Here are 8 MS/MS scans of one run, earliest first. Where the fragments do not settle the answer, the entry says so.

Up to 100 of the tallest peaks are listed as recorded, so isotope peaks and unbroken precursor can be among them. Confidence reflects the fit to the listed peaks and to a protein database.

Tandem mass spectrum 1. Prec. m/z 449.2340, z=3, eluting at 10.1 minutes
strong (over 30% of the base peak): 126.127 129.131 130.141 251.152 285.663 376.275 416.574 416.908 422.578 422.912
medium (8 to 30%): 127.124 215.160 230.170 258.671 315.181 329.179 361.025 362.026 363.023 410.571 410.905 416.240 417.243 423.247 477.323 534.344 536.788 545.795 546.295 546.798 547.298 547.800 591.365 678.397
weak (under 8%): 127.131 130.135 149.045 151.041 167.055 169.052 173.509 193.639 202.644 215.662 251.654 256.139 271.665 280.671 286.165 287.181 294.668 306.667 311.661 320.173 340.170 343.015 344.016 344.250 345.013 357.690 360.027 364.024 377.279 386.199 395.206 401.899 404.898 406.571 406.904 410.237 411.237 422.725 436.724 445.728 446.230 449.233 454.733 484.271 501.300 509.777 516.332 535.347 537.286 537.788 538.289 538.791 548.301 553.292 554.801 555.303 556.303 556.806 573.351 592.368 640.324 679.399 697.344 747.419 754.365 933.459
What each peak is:
  376.275 y1
  477.323 y2
  534.344 y3
  591.365 y4
  678.397 y5
  193.639 b1(2+)
  501.300 b2
  251.152 b2(2+)
  516.332 y3-18
  258.671 y3-18(2+)
  573.351 y4-18
  287.181 y4-18(2+)
  747.419 y6-98
  484.271 b2-17
  285.663 b3-98(2+)
  329.179 b4-98(2+)
  357.690 b5-98(2+)
  386.199 b6-98(2+)
  436.724 b7-98(2+)
  416.574 precursor-98(3+)
  449.233 precursor(3+)
  230.170 cleaved tag
  126.127 reporter ion
  127.124 reporter ion
  127.131 reporter ion
  129.131 reporter ion
  130.135 reporter ion
  130.141 reporter ion
  251.654 b2(2+) iso1
  286.165 b3-98(2+) iso1
  377.279 y1 iso1
  416.908 precursor-98(3+) iso1
  417.243 precursor-98(3+) iso2
  535.347 y3 iso1
  592.368 y4 iso1
  679.399 y5 iso1
Best candidate: [+229.1629]-RDS[+79.9663]SGGTK[+229.1629], fairly confident, 95%
PTMs: a TMT 6/10/11-plex tag on the N-terminus, phosphorylation on S3 and a TMT 6/10/11-plex tag on K8
Share of listed intensity explained: 53%
Measured neutral mass: 1344.680 Da

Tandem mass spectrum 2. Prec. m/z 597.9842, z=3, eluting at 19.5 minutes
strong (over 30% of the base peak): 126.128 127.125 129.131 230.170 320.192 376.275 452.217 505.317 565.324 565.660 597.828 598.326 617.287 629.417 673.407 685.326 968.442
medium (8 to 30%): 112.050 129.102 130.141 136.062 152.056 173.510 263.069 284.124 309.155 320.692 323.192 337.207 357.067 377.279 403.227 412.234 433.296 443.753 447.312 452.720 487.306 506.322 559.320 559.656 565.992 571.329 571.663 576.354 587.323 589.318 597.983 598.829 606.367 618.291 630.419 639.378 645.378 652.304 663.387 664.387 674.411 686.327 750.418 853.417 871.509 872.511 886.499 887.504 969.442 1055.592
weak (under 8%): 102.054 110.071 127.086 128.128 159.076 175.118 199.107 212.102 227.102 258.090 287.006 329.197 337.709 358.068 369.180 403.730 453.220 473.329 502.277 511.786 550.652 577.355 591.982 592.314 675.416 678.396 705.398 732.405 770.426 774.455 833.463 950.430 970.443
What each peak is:
  376.275 y1
  447.312 y2
  576.354 y3
  673.407 y4
  337.207 y4(2+)
  774.455 y5
  871.509 y6
  1055.592 y8
  369.180 b4(2+)
  639.378 b4-98
  320.192 b4-98(2+)
  412.234 b6-98(2+)
  452.217 b6-18(2+)
  565.324 precursor-98(3+)
  591.982 precursor-18(3+)
  597.983 precursor(3+)
  102.054 imm E
  230.170 cleaved tag
  126.128 reporter ion
  127.125 reporter ion
  128.128 reporter ion
  129.131 reporter ion
  130.141 reporter ion
  320.692 b4-98(2+) iso1
  337.709 y4(2+) iso1
  377.279 y1 iso1
  452.720 b6-18(2+) iso1
  453.220 b6-18(2+) iso2
  565.660 precursor-98(3+) iso1
  565.992 precursor-98(3+) iso2
  577.355 y3 iso1
  592.314 precursor-18(3+) iso1
  674.411 y4 iso1
  675.416 y4 iso2
  872.511 y6 iso1
Best candidate: [+229.1629]-RSPS[+79.9663]PSPTPEAK[+229.1629], fairly confident, 95%
PTMs: a TMT 6/10/11-plex tag on the N-terminus, phosphorylation on S4 and a TMT 6/10/11-plex tag on K12
Share of listed intensity explained: 45%
Measured neutral mass: 1790.931 Da

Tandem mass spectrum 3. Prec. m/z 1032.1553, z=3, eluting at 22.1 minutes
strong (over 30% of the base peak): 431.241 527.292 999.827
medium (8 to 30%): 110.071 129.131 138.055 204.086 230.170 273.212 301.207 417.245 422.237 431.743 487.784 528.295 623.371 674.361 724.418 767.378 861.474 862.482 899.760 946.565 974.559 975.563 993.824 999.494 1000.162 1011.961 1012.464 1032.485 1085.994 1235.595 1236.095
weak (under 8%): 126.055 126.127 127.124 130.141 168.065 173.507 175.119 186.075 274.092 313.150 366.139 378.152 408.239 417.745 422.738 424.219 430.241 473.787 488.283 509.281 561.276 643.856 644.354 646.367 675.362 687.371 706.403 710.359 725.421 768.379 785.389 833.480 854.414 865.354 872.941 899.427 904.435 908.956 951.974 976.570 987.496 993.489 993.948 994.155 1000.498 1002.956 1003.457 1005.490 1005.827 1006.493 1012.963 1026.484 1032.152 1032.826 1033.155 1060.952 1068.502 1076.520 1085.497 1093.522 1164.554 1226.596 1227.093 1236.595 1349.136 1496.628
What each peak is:
  175.119 y1
  430.241 y4
  527.292 y5
  865.354 y9
  1060.952 y24(2+)
  301.207 b1
  623.371 b4
  724.418 b5
  861.474 b6
  431.241 b6(2+)
  974.559 b7
  487.784 b7(2+)
  643.856 b11(2+)
  687.371 b12(2+)
  509.281 y5-18
  710.359 y8-98
  767.378 y9-98
  904.435 y10-98
  1005.490 y11-98
  1076.520 y12-98
  1011.961 y24-98(2+)
  1068.502 y25-98(2+)
  706.403 b5-18
  422.237 b6-18(2+)
  872.941 b17-18(2+)
  908.956 b18-17(2+)
  951.974 b19-18(2+)
  987.496 b20-18(2+)
  1235.595 b26-98(2+)
  273.212 a1
  833.480 a6
  946.565 a7
  999.494 precursor-98(3+)
  1026.484 precursor-17(3+)
  1032.152 precursor(3+)
  313.150 int(PSGA)
  424.219 int(PPQT)
  561.276 int(PPQTH)
  674.361 int(PPQTHL)
  110.071 imm H
  230.170 cleaved tag
  126.127 reporter ion
  127.124 reporter ion
  129.131 reporter ion
  130.141 reporter ion
  422.738 b6-18(2+) iso1
  431.743 b6(2+) iso1
  488.283 b7(2+) iso1
  528.295 y5 iso1
  644.354 b11(2+) iso1
  675.362 int(PPQTHL) iso1
  725.421 b5 iso1
  768.379 y9-98 iso1
  862.482 b6 iso1
  975.563 b7 iso1
  976.570 b7 iso2
  999.827 precursor-98(3+) iso1
  1000.162 precursor-98(3+) iso2
  1000.498 precursor-98(3+) iso3
  1006.493 y11-98 iso1
  1012.464 y24-98(2+) iso1
  1012.963 y24-98(2+) iso2
  1236.095 b26-98(2+) iso1
  1236.595 b26-98(2+) iso2
Best candidate: [+229.1629]-APPQTHLPSGASSGTGSASATHGGGS[+79.9663]PPGTR, confident, 99%
PTMs: a TMT 6/10/11-plex tag on the N-terminus and phosphorylation on S26
Share of listed intensity explained: 77%
Measured neutral mass: 3093.444 Da

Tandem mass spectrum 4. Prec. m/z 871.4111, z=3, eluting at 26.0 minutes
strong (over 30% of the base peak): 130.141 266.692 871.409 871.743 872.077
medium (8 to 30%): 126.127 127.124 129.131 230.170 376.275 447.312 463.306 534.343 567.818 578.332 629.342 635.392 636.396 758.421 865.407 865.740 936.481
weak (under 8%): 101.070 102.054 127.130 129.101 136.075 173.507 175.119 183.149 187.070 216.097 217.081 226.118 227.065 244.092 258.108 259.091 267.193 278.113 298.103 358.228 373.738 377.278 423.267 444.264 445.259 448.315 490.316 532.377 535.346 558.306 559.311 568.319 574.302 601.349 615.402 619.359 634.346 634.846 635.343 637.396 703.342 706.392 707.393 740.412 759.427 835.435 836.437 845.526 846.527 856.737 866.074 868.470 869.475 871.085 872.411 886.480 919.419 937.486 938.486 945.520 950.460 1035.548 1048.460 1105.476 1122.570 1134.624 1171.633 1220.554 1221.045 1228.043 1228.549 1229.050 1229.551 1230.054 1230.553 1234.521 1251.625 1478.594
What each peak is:
  175.119 y1
  532.377 y2
  266.692 y2(2+)
  373.738 y4(2+)
  1134.624 y8
  567.818 y8(2+)
  445.259 b2
  574.302 b3
  703.342 b4
  919.419 b6
  1048.460 b7
  1105.476 b8
  1234.521 b9
  1478.594 b11
  945.520 y6-17
  865.407 precursor-18(3+)
  871.409 precursor(3+)
  101.070 imm Q
  102.054 imm E
  230.170 cleaved tag
  126.127 reporter ion
  127.124 reporter ion
  127.130 reporter ion
  129.131 reporter ion
  130.141 reporter ion
  267.193 y2(2+) iso1
  568.319 y8(2+) iso1
  865.740 precursor-18(3+) iso1
  866.074 precursor-18(3+) iso2
  871.743 precursor(3+) iso1
  872.077 precursor(3+) iso2
  872.411 precursor(3+) iso3
Best candidate: [+229.1629]-SQEESEEGEEDATSEVDK[+229.1629]R, confident, 99%
PTMs: a TMT 6/10/11-plex tag on the N-terminus and a TMT 6/10/11-plex tag on K18
Share of listed intensity explained: 59%
Measured neutral mass: 2611.211 Da

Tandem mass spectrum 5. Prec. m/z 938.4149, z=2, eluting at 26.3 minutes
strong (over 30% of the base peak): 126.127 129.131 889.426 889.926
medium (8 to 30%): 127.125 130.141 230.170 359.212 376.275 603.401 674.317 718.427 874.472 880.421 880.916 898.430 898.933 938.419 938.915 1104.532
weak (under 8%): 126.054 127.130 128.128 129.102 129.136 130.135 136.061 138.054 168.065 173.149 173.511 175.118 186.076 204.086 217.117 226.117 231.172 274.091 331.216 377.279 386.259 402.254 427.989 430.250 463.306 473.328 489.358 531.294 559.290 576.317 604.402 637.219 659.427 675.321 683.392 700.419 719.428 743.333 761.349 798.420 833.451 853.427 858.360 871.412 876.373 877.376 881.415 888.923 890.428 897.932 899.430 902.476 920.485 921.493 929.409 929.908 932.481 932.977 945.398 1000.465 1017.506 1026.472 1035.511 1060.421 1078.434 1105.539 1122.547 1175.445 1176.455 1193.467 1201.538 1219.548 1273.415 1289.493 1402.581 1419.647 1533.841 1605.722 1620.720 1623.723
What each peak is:
  376.275 y1
  489.358 y2
  603.401 y3
  718.427 y4
  833.451 y5
  359.212 b1
  430.250 b2
  559.290 b3
  674.317 b4
  761.349 b5
  876.373 b6
  1273.415 b9
  700.419 y4-18
  902.476 y6-98
  1017.506 y7-98
  1104.532 y8-98
  1419.647 y11-98
  743.333 b5-18
  858.360 b6-18
  945.398 b7-98
  1060.421 b8-98
  1175.445 b9-98
  1289.493 b10-98
  1402.581 b11-98
  331.216 a1
  402.254 a2
  531.294 a3
  889.426 precursor-98(2+)
  929.409 precursor-18(2+)
  938.419 precursor(2+)
  230.170 cleaved tag
  126.127 reporter ion
  127.125 reporter ion
  127.130 reporter ion
  128.128 reporter ion
  129.131 reporter ion
  129.136 reporter ion
  130.135 reporter ion
  130.141 reporter ion
  231.172 cleaved tag iso1
  377.279 y1 iso1
  604.402 y3 iso1
  675.321 b4 iso1
  719.428 y4 iso1
  877.376 b6 iso1
  889.926 precursor-98(2+) iso1
  890.428 precursor-98(2+) iso2
  929.908 precursor-18(2+) iso1
  938.915 precursor(2+) iso1
  1105.539 y8-98 iso1
  1176.455 b9-98 iso1
Best candidate: [+229.1629]-EAEDSDS[+79.9663]DDNIK[+229.1629], confident, 99%
PTMs: a TMT 6/10/11-plex tag on the N-terminus, phosphorylation on S7 and a TMT 6/10/11-plex tag on K12
Share of listed intensity explained: 77%
Measured neutral mass: 1874.815 Da

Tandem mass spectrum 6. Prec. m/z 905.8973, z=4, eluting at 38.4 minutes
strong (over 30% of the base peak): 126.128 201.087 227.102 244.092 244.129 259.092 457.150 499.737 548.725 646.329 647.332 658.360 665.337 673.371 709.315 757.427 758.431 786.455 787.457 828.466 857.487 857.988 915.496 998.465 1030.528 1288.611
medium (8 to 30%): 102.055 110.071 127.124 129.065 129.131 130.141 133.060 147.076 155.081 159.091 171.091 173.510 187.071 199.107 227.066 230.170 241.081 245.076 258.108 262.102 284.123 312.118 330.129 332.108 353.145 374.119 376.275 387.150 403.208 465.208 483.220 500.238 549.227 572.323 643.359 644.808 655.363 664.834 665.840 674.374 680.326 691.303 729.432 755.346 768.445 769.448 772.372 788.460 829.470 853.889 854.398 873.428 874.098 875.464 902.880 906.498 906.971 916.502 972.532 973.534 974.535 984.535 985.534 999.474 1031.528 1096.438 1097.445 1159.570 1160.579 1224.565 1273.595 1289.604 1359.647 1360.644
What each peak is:
  147.076 y1
  244.129 y2
  646.329 y6
  1096.438 y10
  548.725 y10(2+)
  902.880 y18(2+)
  658.360 b4
  757.427 b5
  828.466 b6
  915.496 b7
  1030.528 b8
  1159.570 b9
  1288.611 b10
  1359.647 b11
  129.065 y1-18
  227.102 y2-17
  772.372 y8-98
  998.465 y10-98
  499.737 y10-98(2+)
  1224.565 y12-98
  853.889 y18-98(2+)
  729.432 a5
  284.123 int(PEG)
  312.118 int(EEA-18)
  330.129 int(EEA)
  332.108 int(SDE)
  374.119 int(DEE)
  403.208 int(PPAH)
  483.220 int(PGSGPS)
  102.055 imm E
  110.071 imm H
  230.170 cleaved tag
  126.128 reporter ion
  127.124 reporter ion
  129.131 reporter ion
  130.141 reporter ion
  500.238 y10-98(2+) iso1
  549.227 y10(2+) iso1
  647.332 y6 iso1
  758.431 b5 iso1
  829.470 b6 iso1
  854.398 y18-98(2+) iso1
  916.502 b7 iso1
  999.474 y10-98 iso1
  1031.528 b8 iso1
  1097.445 y10 iso1
  1160.579 b9 iso1
  1289.604 b10 iso1
  1360.644 b11 iso1
Best candidate: [+229.1629]-LEEGVASDEEAEEAQPGSGPSPEPEGS[+79.9663]PPAHPQ, confident, 99%
PTMs: a TMT 6/10/11-plex tag on the N-terminus and phosphorylation on S27
Share of listed intensity explained: 53%
Measured neutral mass: 3619.560 Da

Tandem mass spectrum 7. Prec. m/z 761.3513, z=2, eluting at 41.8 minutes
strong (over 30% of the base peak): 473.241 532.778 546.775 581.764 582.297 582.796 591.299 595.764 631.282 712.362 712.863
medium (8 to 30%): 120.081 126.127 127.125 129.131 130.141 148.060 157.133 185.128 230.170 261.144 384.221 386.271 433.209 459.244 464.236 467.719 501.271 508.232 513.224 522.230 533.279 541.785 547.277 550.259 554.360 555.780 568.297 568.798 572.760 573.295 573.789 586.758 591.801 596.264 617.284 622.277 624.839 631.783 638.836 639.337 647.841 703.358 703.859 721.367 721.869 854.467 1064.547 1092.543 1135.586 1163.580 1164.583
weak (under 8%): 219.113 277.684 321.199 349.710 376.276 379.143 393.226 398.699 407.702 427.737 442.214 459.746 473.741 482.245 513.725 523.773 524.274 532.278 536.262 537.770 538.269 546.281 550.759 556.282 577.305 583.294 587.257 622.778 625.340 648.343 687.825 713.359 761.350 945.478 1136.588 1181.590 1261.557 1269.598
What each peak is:
  148.060 y1
  261.144 y2
  386.271 b1
  398.699 b5(2+)
  442.214 b6(2+)
  522.230 b7(2+)
  595.764 b8(2+)
  1261.557 b9
  631.282 b9(2+)
  687.825 b10(2+)
  554.360 b3-98
  349.710 b5-98(2+)
  393.226 b6-98(2+)
  433.209 b6-18(2+)
  945.478 b7-98
  473.241 b7-98(2+)
  513.224 b7-18(2+)
  1092.543 b8-98
  546.775 b8-98(2+)
  586.758 b8-18(2+)
  1163.580 b9-98
  582.297 b9-98(2+)
  622.277 b9-18(2+)
  638.836 b10-98(2+)
  712.362 precursor-98(2+)
  761.350 precursor(2+)
  157.133 int(AL-28)
  185.128 int(AL)
  219.113 int(FA)
  379.143 int(C[+57.0215]FA)
  120.081 imm F
  230.170 cleaved tag
  126.127 reporter ion
  127.125 reporter ion
  129.131 reporter ion
  130.141 reporter ion
  473.741 b7-98(2+) iso1
  513.725 b7-18(2+) iso1
  547.277 b8-98(2+) iso1
  582.796 b9-98(2+) iso1
  583.294 b9-98(2+) iso2
  587.257 b8-18(2+) iso1
  596.264 b8(2+) iso1
  622.778 b9-18(2+) iso1
  631.783 b9(2+) iso1
  639.337 b10-98(2+) iso1
  712.863 precursor-98(2+) iso1
  713.359 precursor-98(2+) iso2
  1164.583 b9-98 iso1
Best candidate: [+229.1629]-RVS[+79.9663]SGSC[+57.0215]FALE, fairly confident, 95%; else [+229.1629]-RVSS[+79.9663]GSC[+57.0215]FALE, doubtful, 5%
The peaks do not settle the modification site.
PTMs: a TMT 6/10/11-plex tag on the N-terminus, phosphorylation on S3 and carbamidomethylation on C7
Share of listed intensity explained: 60%
Measured neutral mass: 1520.688 Da

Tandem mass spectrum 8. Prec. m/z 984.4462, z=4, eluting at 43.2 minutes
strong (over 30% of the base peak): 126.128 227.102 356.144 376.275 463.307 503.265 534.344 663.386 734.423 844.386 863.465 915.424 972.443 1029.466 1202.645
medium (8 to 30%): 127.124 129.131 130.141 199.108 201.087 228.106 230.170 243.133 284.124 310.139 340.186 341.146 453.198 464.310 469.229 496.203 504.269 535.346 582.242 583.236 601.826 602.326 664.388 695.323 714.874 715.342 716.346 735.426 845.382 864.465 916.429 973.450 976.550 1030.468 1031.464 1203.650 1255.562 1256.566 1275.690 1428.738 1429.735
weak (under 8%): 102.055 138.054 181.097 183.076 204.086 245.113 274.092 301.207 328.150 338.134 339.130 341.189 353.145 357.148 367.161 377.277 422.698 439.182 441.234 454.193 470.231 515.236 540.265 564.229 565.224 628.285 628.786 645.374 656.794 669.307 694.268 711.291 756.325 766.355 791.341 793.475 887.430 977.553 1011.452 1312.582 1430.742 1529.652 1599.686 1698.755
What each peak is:
  376.275 y1
  463.307 y2
  534.344 y3
  663.386 y4
  734.423 y5
  863.465 y6
  976.550 y7
  1202.645 y9
  601.826 y9(2+)
  1428.738 y11
  714.874 y11(2+)
  301.207 b1
  503.265 b3
  715.342 b5
  844.386 b6
  915.424 b7
  972.443 b8
  1029.466 b9
  1255.562 b11
  1312.582 b12
  1599.686 b15
  1698.755 b16
  645.374 y4-18
  1011.452 b9-18
  887.430 a7
  181.097 int(TP-18)
  183.076 int(EA-18)
  199.108 int(TP)
  201.087 int(EA)
  227.102 int(PE)
  243.133 int(EL)
  284.124 int(GPE)
  310.139 int(TPE-18)
  328.150 int(TPE)
  338.134 int(PEE-18)
  340.186 int(PEL)
  341.146 int(GGPE)
  356.144 int(PEE)
  453.198 int(PEEP)
  469.229 int(EPEL)
  540.265 int(PELEA)
  582.242 int(PEEPE)
  669.307 int(PELEAE)
  695.323 int(PEPELE)
  102.055 imm E
  230.170 cleaved tag
  126.128 reporter ion
  127.124 reporter ion
  129.131 reporter ion
  130.141 reporter ion
  228.106 int(PE) iso1
  341.189 int(PEL) iso1
  357.148 int(PEE) iso1
  377.277 y1 iso1
  464.310 y2 iso1
  470.231 int(EPEL) iso1
  504.269 b3 iso1
  535.346 y3 iso1
  602.326 y9(2+) iso1
  664.388 y4 iso1
  716.346 b5 iso1
  735.426 y5 iso1
  845.382 b6 iso1
  864.465 y6 iso1
  916.429 b7 iso1
  973.450 b8 iso1
  977.553 y7 iso1
  1030.468 b9 iso1
  1031.464 b9 iso2
  1203.650 y9 iso1
  1256.566 b11 iso1
  1429.735 y11 iso1
  1430.742 y11 iso2
Best candidate: [+229.1629]-ASDPDEAGGPEGSEAVQS[+79.9663]GTPEEPEPELEAEASK[+229.1629], leaning, 65%; else [+229.1629]-ASDPDEAGGPEGSEAVQSGT[+79.9663]PEEPEPELEAEASK[+229.1629], doubtful, 25%
The peaks do not settle the modification site.
Measured neutral mass: 3933.756 Da

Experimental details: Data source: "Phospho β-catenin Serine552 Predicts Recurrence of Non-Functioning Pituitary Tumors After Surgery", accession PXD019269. In terms of species, the sample is from Homo sapiens. Phosphoproteomic comparison of non-functioning pituitary neuroendocrine tumours grouped as non-invasive/non-recurrent, invasive and recurrent, aiming to find phosphorylation markers of recurrence after surgery. Tumour lysates were pooled per subgroup, TMT 4-plex labelled, combined, fractionated into 12 fractions and each fraction run in duplicate. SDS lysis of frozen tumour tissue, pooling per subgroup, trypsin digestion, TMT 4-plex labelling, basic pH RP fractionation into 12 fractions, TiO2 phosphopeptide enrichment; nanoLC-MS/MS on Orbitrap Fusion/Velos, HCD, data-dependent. Experimental condition: material: pituitary tumour tissue; clinical group: non-functioning pituitary tumour; extract: TiO2 phosphopeptide enrichment; tmt channels: non-invasive/non-recurrent (126), invasive (127, 129), recurrent (130); fraction: bRPLC fraction 12. Protein digestion was performed with trypsin. Fragmented by HCD.